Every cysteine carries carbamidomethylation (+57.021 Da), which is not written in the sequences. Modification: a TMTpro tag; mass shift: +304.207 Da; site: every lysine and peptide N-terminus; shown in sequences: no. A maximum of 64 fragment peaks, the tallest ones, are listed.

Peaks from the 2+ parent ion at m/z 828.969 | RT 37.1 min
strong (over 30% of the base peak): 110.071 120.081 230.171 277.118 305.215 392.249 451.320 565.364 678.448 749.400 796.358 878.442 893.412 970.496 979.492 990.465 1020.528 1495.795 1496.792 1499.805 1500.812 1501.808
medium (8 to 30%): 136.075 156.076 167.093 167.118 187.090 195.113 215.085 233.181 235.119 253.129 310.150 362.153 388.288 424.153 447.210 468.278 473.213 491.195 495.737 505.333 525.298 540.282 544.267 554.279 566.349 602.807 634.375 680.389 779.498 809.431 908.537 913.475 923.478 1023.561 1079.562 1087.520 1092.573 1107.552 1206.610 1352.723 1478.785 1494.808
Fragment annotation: 451.320 y1+ +K, 565.364 y2+ +N, 678.448 y3+ +L, 779.498 y4+ +T, 908.537 y5+ +E, 1023.561 y6+ +N(+0.98), 392.249 b1+ +S, 505.333 b2+ +L, 634.375 b3+ +E, 749.400 b4+ +N(+0.98), 878.442 b5+ +E, 979.492 b6+ +T, 1092.573 b7+ +L, 1206.610 b8+ +N, 305.215 tag ion
Best candidate: SLEN(+0.98)ETLNK [0.99]
PTMs: deamidation on N4
Chemical formula: C59[13C]14H123N13[15N]4O25
Calculated monoisotopic mass: 1655.9227 Da
Share of listed intensity explained: 29%
Bonds covered: 8 of 8
Protein match: Eukaryotic translation initiation factor 4B (EIF4B, P23588)
Neutral mass: 1655.923 Da
Order not shown by the fragments: none

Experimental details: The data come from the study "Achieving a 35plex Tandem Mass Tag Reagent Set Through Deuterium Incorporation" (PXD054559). This sample is of Homo sapiens origin. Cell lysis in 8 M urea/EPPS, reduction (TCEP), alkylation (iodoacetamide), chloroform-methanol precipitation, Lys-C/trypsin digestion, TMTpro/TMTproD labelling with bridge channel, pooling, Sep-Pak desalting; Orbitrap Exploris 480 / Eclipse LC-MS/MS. Sample conditions: material: cells. Enzyme used for proteolysis: trypsin. Fragmentation type: HCD.